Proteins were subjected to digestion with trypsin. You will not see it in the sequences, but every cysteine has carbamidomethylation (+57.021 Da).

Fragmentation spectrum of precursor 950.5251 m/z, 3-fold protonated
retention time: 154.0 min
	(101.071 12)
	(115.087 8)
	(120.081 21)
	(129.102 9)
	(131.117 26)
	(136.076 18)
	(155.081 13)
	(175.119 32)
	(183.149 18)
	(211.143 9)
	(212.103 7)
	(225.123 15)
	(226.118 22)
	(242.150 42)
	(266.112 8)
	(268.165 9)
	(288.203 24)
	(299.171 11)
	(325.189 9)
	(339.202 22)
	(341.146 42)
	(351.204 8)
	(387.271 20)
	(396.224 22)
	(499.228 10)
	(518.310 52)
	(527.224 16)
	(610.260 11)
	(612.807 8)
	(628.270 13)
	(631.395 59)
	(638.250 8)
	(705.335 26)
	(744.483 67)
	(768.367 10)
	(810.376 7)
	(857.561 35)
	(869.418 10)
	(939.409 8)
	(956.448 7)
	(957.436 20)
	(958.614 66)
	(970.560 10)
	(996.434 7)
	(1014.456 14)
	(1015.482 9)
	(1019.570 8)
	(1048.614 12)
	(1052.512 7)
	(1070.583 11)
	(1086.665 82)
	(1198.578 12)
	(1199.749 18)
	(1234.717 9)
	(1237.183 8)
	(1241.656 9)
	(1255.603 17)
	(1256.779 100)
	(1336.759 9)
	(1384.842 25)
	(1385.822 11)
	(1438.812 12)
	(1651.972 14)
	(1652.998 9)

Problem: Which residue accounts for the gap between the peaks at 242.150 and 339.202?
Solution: It works out to 97.052, which fits proline (P) (residue mass 97.053).

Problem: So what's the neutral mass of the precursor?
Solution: It comes to 2848.553 Da, via (m/z − 1.00728) × 3.

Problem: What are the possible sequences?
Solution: LQPQDWTSLEGPLQGLQTLLLMVLR (prob. 0.99)

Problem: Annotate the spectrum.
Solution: Q immonium 101.071 | int GP 155.081 | y1 175.119 | int PL-CO 183.149 | int PL 211.143 | b2-NH3 225.123 | int QP 226.118 | b2 242.150 | int GPL 268.165 | y2 288.203 | int LQG 299.171 | b3 339.202 | int PQD 341.146 | y3 387.271 | int GPLQ 396.224 | y4 518.310 | int PQDW 527.224 | int PQDWT 628.270 | y5 631.395 | y6 744.483 | b6 768.367 | y7 857.561 | b7 869.418 | b8-NH3 939.409 | b8 956.448 | y8 958.614 | b9-NH3 1052.512 | y9 1086.665 | b10 1198.578 | y10 1199.749 | b11 1255.603 | y11 1256.779 | y12 1384.842 | y15 1651.972